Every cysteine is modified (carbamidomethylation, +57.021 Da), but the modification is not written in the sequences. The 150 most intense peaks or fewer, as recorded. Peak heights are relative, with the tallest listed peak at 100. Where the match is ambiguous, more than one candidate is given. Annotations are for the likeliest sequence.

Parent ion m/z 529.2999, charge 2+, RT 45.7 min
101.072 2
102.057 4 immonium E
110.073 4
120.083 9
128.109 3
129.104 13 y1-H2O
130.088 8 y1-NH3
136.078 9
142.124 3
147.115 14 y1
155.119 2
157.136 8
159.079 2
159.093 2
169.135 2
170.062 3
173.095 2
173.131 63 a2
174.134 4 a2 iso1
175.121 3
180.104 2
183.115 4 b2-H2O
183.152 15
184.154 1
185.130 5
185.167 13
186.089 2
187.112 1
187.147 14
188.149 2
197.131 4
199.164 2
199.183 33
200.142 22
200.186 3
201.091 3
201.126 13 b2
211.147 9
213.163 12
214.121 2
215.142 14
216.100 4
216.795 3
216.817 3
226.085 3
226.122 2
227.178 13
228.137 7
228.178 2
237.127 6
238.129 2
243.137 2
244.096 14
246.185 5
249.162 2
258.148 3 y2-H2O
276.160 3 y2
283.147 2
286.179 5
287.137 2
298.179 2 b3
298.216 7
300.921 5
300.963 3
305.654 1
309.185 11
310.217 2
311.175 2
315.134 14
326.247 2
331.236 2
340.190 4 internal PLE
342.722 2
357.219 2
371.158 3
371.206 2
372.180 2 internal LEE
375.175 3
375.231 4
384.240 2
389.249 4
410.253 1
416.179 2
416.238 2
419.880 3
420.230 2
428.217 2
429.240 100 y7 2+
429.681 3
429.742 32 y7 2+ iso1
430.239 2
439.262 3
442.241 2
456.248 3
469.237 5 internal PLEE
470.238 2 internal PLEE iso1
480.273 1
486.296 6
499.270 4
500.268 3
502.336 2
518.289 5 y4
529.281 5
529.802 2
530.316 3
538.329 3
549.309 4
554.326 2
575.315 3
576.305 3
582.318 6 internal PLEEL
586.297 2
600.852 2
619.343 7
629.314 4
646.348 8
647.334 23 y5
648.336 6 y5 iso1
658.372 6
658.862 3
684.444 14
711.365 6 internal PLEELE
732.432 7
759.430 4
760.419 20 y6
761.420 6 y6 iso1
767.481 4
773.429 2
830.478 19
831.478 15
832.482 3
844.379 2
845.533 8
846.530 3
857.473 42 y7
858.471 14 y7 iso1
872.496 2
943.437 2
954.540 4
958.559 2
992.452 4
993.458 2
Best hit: SIPLEELEK (prob. 99%)
PTMs: none | Calculated monoisotopic mass: 1056.5703 Da | Mass error: +14.1 ppm | Neutral mass: 1056.585 Da | Stretches of unproven order: S1-I2, E6-L7
Probable co-eluting peptide: LIAIAAEVEK, charge 2, m/z 528.83; its peaks: b2 at 227.178; b3 at 298.216; y3 at 375.231; y5 at 575.315; y6 at 646.348; y7 at 759.430; y8 at 830.478

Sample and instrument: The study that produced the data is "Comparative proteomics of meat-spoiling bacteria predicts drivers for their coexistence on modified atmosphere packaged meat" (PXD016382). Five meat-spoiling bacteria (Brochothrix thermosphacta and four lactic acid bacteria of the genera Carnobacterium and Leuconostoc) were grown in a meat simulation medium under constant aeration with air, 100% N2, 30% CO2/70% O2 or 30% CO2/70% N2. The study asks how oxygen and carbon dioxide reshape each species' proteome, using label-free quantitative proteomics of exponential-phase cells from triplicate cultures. Recorded for this sample: material: bacterial cells; medium: meat simulation medium; time: exponential growth phase. Protease used: trypsin. Acquisition details: instrument Q Exactive HF-X, fragmentation HCD.